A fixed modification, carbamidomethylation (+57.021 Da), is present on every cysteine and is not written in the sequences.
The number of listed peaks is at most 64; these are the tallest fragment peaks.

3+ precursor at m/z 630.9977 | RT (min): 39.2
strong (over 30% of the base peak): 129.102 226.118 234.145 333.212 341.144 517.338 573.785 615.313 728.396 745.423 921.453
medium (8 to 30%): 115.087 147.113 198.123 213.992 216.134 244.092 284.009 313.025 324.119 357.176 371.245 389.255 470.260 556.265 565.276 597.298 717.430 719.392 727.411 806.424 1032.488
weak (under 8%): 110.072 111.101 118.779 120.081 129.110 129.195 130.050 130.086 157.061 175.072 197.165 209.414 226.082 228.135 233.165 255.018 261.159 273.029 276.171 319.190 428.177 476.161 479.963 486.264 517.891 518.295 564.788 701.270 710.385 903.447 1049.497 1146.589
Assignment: KFLENIPQDSSDAIVSK - 0.99
Theoretical neutral mass: 1889.9735 Da | Error: -1.2 ppm | Protein: TBC1 domain family member 7 (TBC1D7, Q9P0N9) | Protein positions: 261-277
Labelled peaks: 120.081 imm. F; 129.102 y1-H2O; 130.086 y1-NH3; 147.113 y1; 157.061 internal SS-H2O; 175.072 internal SS; 198.123 internal PQ-CO; 216.134 y2-H2O; 226.082 internal EN-H2O; 226.118 internal PQ; 228.135 internal NI; 233.165 internal FL-CO; 234.145 y2; 244.092 internal EN; 261.159 internal FL; 276.171 b2; 333.212 y3; 341.144 internal PQD; 357.176 internal LEN; 371.245 b3-H2O; 389.255 b3; 428.177 internal PQDS; 470.260 internal LENI; 517.338 y5; 518.295 b4; 565.276 y11-NH3++; 573.785 y11++; 615.313 b5-NH3; 717.430 a6; 719.392 y7; 727.411 b6-H2O; 728.396 b6-NH3; 745.423 b6; 806.424 y8; 903.447 y9-H2O; 921.453 y9; 1032.488 y10-NH3

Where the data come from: This one is from Homo sapiens. Fragmented using HCD.